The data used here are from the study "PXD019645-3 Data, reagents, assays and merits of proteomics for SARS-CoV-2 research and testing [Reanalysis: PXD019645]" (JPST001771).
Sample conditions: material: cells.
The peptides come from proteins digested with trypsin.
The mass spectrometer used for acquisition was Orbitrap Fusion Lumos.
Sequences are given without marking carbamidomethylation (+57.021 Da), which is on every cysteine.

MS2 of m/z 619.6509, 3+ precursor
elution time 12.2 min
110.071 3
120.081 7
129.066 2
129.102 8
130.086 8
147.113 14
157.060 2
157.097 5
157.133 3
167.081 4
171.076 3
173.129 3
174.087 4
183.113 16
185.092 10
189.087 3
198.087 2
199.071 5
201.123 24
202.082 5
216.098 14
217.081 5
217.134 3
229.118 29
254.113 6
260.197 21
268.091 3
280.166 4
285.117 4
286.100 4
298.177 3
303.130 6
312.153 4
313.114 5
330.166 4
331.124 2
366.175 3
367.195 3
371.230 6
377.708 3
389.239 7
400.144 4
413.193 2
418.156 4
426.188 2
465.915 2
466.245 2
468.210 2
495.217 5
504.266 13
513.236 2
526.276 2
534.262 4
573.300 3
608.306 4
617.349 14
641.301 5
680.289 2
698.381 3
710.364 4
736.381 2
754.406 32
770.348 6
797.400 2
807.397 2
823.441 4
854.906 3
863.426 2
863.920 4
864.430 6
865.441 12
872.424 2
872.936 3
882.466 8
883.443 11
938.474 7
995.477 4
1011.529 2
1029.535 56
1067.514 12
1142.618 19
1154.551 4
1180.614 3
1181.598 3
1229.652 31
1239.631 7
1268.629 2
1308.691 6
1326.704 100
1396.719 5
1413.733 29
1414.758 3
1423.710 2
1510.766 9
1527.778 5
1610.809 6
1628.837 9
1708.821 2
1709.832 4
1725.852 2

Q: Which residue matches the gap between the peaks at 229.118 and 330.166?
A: The step is 101.048; threonine (T) has residue mass 101.048 and matches it.

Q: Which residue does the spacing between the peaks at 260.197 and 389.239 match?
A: A difference of 129.042 is observed; it matches glutamate (E), residue mass 129.043.

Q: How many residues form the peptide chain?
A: The peptide has 16 residues.

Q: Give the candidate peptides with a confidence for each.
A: LDTNSPSIFQHLDELK
Confidence: 0.99
Other contenders: n/a

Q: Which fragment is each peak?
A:
y1 147.113
y2 260.197
y3 389.239
y4 504.266
y5 617.349
y6 754.406
y6(2+) 377.708
y7 882.466
y8 1029.535
y9 1142.618
y10 1229.652
y11 1326.704
y12 1413.733
y13 1527.778
y14 1628.837
y15(2+) 872.424
b2 229.118
b3 330.166
y1-H2O 129.102
y1-NH3 130.086
y3-H2O 371.230
y7-NH3 865.441
y8-H2O 1011.529
y11-H2O 1308.691
y12-NH3 1396.719
y14-H2O 1610.809
y15-H2O 1725.852
y15-H2O(2+) 863.426
y15-NH3(2+) 863.920
b3-H2O 312.153
a2 201.123
internal-SP-CO 157.097
internal-SP-H2O 167.081
internal-NS-CO 174.087
internal-SP 185.092
internal-DT-CO 189.087
internal-TN-H2O 198.087
internal-DT-H2O 199.071
internal-NS 202.082
internal-TN 216.098
internal-DT 217.081
internal-PSI-H2O 280.166
internal-TNS-H2O 285.117
internal-PSI 298.177
internal-TNS 303.130
internal-DTN-H2O 313.114
internal-DTN 331.124
internal-HLD 366.175
internal-FQH 413.193
internal-DTNS 418.156
internal-HLDE 495.217
internal-IFQH 526.276
internal-PSIFQ 573.300
internal-PSIFQH 710.364
Imm-H 110.071
Imm-F 120.081

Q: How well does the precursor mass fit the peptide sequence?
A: The calculated m/z equals 619.6511; accordingly, the error equals -0.4 ppm.